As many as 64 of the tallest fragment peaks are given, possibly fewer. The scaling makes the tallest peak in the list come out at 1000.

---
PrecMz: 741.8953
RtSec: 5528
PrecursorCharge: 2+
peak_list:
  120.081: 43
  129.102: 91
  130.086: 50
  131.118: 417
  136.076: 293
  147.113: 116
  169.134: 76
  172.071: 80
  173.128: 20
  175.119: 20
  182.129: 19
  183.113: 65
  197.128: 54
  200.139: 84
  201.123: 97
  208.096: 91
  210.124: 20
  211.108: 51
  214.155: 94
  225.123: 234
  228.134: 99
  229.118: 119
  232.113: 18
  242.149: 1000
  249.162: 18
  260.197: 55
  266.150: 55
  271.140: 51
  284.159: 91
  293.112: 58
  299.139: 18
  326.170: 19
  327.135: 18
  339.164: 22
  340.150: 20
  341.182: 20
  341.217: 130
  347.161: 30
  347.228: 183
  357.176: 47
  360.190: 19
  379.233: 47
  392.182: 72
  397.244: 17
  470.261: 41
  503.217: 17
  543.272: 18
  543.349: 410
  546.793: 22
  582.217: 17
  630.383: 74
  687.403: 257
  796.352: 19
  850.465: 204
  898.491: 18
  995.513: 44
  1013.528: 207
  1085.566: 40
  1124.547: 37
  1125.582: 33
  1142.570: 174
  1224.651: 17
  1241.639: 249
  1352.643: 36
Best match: IQVEYYGSPVSLK
Reliability: 0.99
Formula: C69H107N15O21
Calculated mass: 1481.7766 Da
Precursor mass error: -0.4 ppm
Matched intensity: 81%
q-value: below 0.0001
Protein: Ribosome-recycling factor, chloroplastic (LOC100794560, C6TCH7)
Precursor neutral mass: 1481.776 Da
Order not fixed by the main ion series: I1-Q2, P9-V10
Ion assignments:
242.149 → b2
543.349 → y5
136.076 → imm(Y)
687.403 → y7
1241.639 → y11
225.123 → b2-NH3
1013.528 → y9
850.465 → y8
347.228 → y3
1142.570 → y10
341.217 → b3
229.118 → VE internal
147.113 → y1
228.134 → QV internal
201.123 → SL internal
214.155 → a2
129.102 → y1-H2O
284.159 → SPV internal
200.139 → QV-CO internal
169.134 → PV-CO internal
630.383 → y6
392.182 → VEY internal
183.113 → SL-H2O internal
293.112 → EY internal
266.150 → SPV-H2O internal
260.197 → y2
197.128 → PV internal
211.108 → VE-H2O internal
130.086 → y1-NH3
357.176 → QVE internal
995.513 → y9-H2O
470.261 → b4
339.164 → QVE-H2O internal
341.182 → GSPV internal
173.128 → SL-CO internal
299.139 → YY-CO internal
327.135 → YY internal
397.244 → PVSL internal

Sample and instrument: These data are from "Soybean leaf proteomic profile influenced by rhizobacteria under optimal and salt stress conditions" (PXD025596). The sample is from Glycine max. Sample conditions: material: leaf; setting: growth chamber, vermiculite; time: 28 days after planting. The digesting enzyme was trypsin. Instrument = Q Exactive HF.